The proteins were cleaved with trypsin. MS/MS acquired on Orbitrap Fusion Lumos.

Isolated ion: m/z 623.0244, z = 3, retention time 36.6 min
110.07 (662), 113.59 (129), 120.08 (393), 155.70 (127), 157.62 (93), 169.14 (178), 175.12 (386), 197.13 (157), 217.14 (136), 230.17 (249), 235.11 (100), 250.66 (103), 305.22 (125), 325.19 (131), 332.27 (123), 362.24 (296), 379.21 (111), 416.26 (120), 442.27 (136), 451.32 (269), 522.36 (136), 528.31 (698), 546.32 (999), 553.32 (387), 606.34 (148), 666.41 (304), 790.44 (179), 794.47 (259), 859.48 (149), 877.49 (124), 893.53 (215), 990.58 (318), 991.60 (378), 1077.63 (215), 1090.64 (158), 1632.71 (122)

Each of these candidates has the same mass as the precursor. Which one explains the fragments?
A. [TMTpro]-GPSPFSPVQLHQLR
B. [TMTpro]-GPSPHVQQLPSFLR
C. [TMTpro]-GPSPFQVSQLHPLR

Candidate A, [TMTpro]-GPSPFSPVQLHQLR.

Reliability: very strong, 99%
Fragment matches: imm(H) 110.07; imm(F) 120.08; PV-CO internal 169.14; y1 175.12; PV internal 197.13; FS internal 235.11; intact tag 305.22; PVQ internal 325.19; b1 362.24; QLH internal 379.21; y3 416.26; b3-H2O 528.31; b3 546.32; y4 553.32; y5 666.41; b5 790.44; y6 794.47; b6 877.49; y7 893.53; y8 990.58; y9 1077.63